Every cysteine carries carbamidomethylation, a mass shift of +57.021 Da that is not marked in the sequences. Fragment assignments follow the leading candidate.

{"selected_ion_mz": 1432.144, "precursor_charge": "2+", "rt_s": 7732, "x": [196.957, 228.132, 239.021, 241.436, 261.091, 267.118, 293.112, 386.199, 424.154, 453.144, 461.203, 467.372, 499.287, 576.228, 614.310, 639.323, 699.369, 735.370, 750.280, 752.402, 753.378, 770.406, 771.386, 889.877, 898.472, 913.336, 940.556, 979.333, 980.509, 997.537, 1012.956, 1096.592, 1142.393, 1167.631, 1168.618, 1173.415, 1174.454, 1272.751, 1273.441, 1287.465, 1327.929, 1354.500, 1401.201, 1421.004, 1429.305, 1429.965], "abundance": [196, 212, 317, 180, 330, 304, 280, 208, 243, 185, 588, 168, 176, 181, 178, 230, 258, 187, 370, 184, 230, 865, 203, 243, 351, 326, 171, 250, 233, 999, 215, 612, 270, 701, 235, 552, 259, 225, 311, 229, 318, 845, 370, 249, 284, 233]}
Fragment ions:
- 1354.500: y10
- 386.199: b4
- 499.287: b5 +I
- 614.310: b6 +D
- 770.406: b8 +GV
- 898.472: b9 +Q
- 997.537: b10 +V
- 1096.592: b11 +V
- 1167.631: b12 +A
- 293.112: y2-H2O
- 424.154: y3-H2O
- 752.402: b8-H2O
- 753.378: b8-NH3
- 980.509: b10-NH3
- 228.132: internal-LN
- 261.091: internal-ME
- 453.144: internal-CEY
- 461.203: internal-DPFT
- 750.280: internal-PFTDCE
Best match: ASLNIDGVQVVAINDPFTDCEYMEY
How sure: 90%
Molecular formula: C125H187N29O44S2; Theoretical neutral mass: 2862.2728 Da; Backbone bonds with an ion: 9 of 24; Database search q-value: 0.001; Cleavage: one end was not made by the enzyme

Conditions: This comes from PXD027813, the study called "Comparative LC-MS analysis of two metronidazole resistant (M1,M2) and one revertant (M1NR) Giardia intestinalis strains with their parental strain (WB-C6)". The biological material was derived from Giardia lamblia ATCC 50803. Sample details: material: trophozoite cells; medium: TYI-S-33; strain: WB-C6; genotype: parental, metronidazole sensitive. Digest: trypsin. Acquisition details: instrument Q Exactive Plus, fragmentation HCD.